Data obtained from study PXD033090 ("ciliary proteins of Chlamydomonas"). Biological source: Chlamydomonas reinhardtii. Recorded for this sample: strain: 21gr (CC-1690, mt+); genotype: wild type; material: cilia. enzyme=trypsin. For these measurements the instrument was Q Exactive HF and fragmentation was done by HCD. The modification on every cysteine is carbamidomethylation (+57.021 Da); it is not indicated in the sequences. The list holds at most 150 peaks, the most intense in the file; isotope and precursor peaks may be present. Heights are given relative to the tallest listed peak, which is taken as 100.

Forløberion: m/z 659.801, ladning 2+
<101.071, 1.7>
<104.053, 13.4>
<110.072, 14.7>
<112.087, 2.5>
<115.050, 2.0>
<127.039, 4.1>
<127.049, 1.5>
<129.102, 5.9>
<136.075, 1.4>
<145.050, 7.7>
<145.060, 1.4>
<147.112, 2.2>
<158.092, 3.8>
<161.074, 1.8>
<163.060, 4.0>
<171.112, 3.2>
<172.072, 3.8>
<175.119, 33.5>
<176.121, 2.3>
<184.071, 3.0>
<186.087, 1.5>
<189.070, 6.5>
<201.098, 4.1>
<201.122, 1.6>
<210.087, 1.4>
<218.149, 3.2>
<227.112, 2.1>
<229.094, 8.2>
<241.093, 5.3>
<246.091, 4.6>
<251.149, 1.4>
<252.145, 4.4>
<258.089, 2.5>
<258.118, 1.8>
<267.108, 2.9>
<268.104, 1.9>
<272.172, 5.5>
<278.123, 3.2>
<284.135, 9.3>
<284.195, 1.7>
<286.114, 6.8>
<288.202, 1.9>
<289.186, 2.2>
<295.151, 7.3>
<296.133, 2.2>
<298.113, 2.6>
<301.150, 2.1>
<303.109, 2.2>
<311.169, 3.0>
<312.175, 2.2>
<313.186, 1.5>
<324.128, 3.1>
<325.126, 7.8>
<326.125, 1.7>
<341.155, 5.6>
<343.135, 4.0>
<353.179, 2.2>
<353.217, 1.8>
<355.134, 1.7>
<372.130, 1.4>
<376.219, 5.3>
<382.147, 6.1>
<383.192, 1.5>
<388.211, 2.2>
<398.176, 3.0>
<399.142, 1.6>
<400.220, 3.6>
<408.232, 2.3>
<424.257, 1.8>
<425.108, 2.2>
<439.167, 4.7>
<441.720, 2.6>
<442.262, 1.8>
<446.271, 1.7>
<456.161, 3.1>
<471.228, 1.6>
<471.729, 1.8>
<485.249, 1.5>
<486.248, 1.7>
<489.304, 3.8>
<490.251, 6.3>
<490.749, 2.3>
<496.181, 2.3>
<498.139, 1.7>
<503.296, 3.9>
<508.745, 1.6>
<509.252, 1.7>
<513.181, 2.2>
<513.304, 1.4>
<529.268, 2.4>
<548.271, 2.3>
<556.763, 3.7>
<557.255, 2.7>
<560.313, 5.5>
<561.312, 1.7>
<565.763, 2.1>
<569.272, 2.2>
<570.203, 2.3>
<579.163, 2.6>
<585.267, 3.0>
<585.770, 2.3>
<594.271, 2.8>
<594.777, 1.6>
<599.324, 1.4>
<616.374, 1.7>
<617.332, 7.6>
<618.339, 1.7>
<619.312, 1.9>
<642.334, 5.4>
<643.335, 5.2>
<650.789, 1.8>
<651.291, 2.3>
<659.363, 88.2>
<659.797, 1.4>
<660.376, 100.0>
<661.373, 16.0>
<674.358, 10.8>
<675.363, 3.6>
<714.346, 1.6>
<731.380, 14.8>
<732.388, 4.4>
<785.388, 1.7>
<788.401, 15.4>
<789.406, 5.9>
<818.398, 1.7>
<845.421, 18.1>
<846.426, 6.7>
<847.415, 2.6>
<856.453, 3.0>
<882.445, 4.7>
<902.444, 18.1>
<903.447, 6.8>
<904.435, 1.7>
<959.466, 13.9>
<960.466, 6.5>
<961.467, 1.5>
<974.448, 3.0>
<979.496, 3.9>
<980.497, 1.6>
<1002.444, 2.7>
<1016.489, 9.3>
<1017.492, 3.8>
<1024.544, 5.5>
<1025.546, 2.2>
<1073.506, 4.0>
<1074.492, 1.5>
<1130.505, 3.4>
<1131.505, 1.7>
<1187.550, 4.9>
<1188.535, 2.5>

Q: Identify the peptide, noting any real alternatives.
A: MGGGGGGGGGGGGGGTLR - 99%

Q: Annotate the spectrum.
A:
175.119	y1 +R
288.202	y2 +L
446.271	y4 +GT
503.296	y5 +G
560.313	y6 +G
617.332	y7 +G
674.358	y8 +G
731.380	y9 +G
788.401	y10 +G
845.421	y11 +G
902.444	y12 +G
959.466	y13 +G
1016.489	y14 +G
508.745	y14^2
1073.506	y15 +G
565.763	y16^2 +G
1187.550	y17 +G
189.070	b2 +MG
246.091	b3 +G
303.109	b4 +G
158.092	y1-NH3
599.324	y7-H2O
714.346	y9-NH3
471.228	y13-H2O^2
471.729	y13-NH3^2
556.763	y16-H2O^2
557.255	y16-NH3^2
585.267	y17-H2O^2
399.142	b6-H2O
456.161	b7-H2O
513.181	b8-H2O
570.203	b9-H2O
161.074	a2
650.789	parent-H2O^2
651.291	parent-NH3^2
659.797	parent^2
115.050	internal GG
172.072	internal GGG
229.094	internal GGGG
104.053	imm. M
112.087	imm. R-NH3
176.121	y1 M+1
509.252	y14^2 M+1
561.312	y6 M+1
585.770	y17-H2O^2 M+1
618.339	y7 M+1
675.363	y8 M+1
732.388	y9 M+1
789.406	y10 M+1
846.426	y11 M+1
903.447	y12 M+1
960.466	y13 M+1
961.467	y13 M+2
1017.492	y14 M+1

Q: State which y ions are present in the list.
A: y1, y2, y4, y5, y6, y7, y8, y9, y10, y11, y12, y13, y14, y15, y16 and y17.

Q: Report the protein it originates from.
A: Cyclic nucleotide-binding domain-containing protein (CHLRE_08g367950v5, A0A2K3DH11), residues 1493 to 1510.

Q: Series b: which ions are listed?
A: b2, b3 and b4.

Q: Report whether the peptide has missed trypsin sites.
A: No missed cleavages.